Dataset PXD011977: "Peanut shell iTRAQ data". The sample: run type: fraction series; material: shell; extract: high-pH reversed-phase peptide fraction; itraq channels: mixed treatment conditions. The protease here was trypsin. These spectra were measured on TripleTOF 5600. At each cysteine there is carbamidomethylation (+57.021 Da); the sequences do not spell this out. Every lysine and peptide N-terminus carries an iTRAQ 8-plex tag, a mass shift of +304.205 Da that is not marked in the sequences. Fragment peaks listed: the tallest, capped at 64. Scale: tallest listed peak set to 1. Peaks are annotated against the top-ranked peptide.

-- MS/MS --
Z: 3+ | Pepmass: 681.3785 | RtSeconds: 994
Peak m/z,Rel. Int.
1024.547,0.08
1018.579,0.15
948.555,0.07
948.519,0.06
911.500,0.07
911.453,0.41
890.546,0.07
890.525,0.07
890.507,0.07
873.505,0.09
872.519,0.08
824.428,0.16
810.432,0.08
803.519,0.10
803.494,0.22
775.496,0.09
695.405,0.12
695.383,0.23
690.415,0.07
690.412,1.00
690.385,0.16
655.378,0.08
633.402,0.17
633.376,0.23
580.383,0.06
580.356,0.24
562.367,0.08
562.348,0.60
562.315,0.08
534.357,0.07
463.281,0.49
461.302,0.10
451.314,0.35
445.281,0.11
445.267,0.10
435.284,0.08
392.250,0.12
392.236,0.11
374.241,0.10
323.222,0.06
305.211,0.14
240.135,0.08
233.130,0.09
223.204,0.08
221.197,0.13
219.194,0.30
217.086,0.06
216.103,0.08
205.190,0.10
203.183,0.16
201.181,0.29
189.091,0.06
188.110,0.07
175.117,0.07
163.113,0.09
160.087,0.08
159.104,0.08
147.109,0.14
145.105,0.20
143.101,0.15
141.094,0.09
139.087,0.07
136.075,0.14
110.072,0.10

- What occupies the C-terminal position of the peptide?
  K, lysine.

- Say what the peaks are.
  451.314 [y1 +K]; 580.356 [y2 +E]; 695.383 [y3 +N[+0.9840]]; 824.428 [y4 +E]; 911.453 [y5 +S]; 1024.547 [y6 +I]; 392.250 [b1 +S]; 463.281 [b2 +A]; 562.348 [b3 +V]; 633.376 [b4 +A]; 690.412 [b5 +G]; 803.494 [b6 +L]; 890.525 [b7 +S]; 1018.579 [b8 +Q]; 445.267 [b2-18]; 872.519 [b7-18]; 435.284 [a2]; 534.357 [a3]; 775.496 [a6]; 305.211 [whole tag]

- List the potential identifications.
  SAVAGLSQISEN[+0.9840]EK
Estimated confidence: 0.99

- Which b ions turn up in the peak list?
  b1, b2, b3, b4, b5, b6, b7 and b8.

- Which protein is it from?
  UTP--glucose-1-phosphate uridylyltransferase (Ahy_A03g011249, A0A445DQ58), residues 19 to 32 (shared; other genes: 1).